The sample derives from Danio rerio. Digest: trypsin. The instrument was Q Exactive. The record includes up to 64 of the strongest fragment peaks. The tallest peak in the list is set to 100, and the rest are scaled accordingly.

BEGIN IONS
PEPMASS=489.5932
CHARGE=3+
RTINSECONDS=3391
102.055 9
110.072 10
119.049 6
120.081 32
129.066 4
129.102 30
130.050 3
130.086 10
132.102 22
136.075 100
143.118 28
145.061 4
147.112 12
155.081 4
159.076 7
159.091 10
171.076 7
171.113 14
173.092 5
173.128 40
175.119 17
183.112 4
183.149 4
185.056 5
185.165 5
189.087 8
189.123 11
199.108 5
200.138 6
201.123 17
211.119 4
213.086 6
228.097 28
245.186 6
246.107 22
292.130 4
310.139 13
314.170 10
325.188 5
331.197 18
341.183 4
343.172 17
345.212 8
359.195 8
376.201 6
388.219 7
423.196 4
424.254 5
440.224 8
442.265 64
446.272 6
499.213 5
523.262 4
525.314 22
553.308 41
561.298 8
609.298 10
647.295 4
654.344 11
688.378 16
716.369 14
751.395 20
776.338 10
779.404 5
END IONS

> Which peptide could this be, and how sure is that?
1. ARDPIYPPDPPTK (99%)

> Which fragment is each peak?
147.11 = y1+; 345.21 = y3+; 442.27 = y4+; 654.34 = y6+; 751.40 = y7+; 376.20 = y7++; 343.17 = b3+; 440.22 = b4+; 553.31 = b5+; 716.37 = b6+; 129.10 = y1-H2O+; 130.09 = y1-NH3+; 424.25 = y4-H2O+; 211.12 = b2-NH3+; 423.20 = b4-NH3+; 525.31 = a5+; 688.38 = a6+; 310.14 = PPD internal; 136.08 = Y immonium

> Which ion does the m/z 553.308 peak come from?
The signal at m/z 553.308 corresponds to b5+, namely the first 5 residues (ARDPI), charge 1+.